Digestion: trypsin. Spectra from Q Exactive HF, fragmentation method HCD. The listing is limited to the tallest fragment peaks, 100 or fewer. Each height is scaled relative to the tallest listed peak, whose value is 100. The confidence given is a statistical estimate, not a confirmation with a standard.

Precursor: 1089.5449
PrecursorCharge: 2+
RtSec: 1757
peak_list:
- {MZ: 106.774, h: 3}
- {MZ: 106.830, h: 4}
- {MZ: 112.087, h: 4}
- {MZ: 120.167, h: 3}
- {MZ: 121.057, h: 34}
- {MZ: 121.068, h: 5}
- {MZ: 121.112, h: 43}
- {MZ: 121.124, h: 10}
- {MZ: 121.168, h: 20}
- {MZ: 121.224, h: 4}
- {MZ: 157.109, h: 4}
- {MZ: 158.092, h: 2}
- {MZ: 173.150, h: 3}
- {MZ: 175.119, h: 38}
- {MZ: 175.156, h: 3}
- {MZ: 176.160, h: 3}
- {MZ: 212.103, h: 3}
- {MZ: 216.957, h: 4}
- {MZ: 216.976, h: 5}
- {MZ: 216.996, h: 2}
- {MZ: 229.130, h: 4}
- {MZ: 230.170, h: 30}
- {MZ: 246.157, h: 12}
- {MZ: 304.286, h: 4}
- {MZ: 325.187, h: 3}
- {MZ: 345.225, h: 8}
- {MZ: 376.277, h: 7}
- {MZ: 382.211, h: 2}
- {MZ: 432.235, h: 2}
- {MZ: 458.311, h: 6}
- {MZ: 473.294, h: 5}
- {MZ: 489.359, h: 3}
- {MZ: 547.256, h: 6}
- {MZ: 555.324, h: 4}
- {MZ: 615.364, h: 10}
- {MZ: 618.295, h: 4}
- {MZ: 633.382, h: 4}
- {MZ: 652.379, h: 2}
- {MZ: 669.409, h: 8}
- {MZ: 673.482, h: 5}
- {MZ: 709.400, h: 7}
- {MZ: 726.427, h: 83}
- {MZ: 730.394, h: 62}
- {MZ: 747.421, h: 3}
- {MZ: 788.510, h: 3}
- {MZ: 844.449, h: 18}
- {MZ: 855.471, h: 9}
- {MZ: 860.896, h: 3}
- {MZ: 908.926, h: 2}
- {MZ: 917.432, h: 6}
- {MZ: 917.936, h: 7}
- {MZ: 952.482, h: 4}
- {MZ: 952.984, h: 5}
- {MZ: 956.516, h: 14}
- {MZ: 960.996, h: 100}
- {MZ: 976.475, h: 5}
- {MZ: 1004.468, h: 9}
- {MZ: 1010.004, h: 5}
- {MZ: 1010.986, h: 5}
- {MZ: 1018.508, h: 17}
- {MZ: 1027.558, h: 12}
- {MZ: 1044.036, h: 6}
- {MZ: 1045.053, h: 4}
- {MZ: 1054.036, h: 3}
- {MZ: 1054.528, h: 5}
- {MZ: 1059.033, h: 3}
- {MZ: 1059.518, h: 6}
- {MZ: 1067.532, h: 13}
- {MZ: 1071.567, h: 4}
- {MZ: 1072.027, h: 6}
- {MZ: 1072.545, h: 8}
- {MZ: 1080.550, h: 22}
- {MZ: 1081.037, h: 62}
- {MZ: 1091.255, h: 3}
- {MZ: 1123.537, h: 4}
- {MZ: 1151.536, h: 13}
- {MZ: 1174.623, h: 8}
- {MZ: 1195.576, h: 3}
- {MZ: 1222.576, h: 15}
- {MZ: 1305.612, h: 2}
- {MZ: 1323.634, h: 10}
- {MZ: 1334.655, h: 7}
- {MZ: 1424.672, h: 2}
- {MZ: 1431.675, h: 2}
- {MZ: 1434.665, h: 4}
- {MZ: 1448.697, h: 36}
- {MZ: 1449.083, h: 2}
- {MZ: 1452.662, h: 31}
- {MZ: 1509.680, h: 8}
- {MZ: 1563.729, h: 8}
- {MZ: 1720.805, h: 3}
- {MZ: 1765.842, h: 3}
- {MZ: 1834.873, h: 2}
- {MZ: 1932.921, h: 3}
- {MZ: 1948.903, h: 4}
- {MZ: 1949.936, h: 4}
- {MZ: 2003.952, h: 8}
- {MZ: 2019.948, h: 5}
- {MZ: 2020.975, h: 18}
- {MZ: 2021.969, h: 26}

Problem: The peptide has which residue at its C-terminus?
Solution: It is arginine (R).

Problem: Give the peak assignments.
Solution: R-17 immonium 112.087, y1-18 157.109, y1-17 158.092, y1 175.119, int(PN) 212.103, y2-17 229.130, intact tag 230.170, y2 246.157, int(PNL) 325.187, y3 345.225, int(GPNL) 382.211, y4 458.311, int(DK[TMT6plex]) 473.294, y5-17 555.324, b4 615.364, y6-17 652.379, y6 669.409, y7-17 709.400, y7 726.427, b5 730.394, y8 855.471, b14(2+) 860.896, b15-17(2+) 908.926, b15(2+) 917.432, b15(2+) isotope 917.936, y15-17(2+) 952.482, y15-17(2+) isotope 952.984, y9 956.516, y15(2+) 960.996, a7 976.475, b7 1004.468, y16-17(2+) 1010.004, y16(2+) 1018.508, y10 1027.558, y17(2+) 1054.036, y17(2+) isotope 1054.528, parent-18(2+) 1080.550, parent-17(2+) 1081.037, a8 1123.537, b8 1151.536, y11 1174.623, b9 1222.576, b10-18 1305.612, b10 1323.634, y12 1334.655, a11 1424.672, y13-17 1431.675, b11-18 1434.665, y13 1448.697, b11 1452.662, b12 1509.680, y14 1563.729, b16 1932.921, b17 2003.952

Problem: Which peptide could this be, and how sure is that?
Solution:
1) AADK[TMT6plex]DNC[Carbamidomethyl]FATEGPNLVAR, confident